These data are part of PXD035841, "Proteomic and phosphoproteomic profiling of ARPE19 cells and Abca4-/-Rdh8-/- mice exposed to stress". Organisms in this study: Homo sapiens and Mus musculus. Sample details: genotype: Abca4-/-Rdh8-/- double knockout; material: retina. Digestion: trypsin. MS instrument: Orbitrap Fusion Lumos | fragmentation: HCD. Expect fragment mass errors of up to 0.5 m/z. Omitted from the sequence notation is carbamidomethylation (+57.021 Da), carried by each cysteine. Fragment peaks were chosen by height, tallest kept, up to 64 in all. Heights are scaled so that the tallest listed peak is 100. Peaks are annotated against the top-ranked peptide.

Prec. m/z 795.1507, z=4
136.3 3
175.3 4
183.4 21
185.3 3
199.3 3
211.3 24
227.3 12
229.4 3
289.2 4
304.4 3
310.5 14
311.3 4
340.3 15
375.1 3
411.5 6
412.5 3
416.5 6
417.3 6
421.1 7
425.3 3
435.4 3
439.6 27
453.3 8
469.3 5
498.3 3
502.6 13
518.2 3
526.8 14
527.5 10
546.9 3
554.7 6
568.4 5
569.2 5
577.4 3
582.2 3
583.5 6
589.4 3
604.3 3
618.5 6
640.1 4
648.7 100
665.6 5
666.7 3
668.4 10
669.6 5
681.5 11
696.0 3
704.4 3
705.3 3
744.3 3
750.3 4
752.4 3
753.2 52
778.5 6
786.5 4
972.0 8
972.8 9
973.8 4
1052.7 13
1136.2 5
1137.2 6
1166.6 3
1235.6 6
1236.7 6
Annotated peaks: 175.3 -> y1+, 416.5 -> y3+, 417.3 -> b4-H2O+, 435.4 -> b4+, 526.8 -> y9++, 577.4 -> b5-H2O+, 648.7 -> y17+++, 668.4 -> y5+, 669.6 -> y5+ isotope, 681.5 -> y18+++, 753.2 -> y13++, 972.0 -> y17++, 1052.7 -> y9+, 1235.6 -> b11+
Candidate: YASICQQN(+0.98)GIVPIVEPEILPDGDHDLKR
How sure: less likely, 35%
Competing matches: something unlisted, more likely than not, 65%
Precursor neutral mass: 3176.574 Da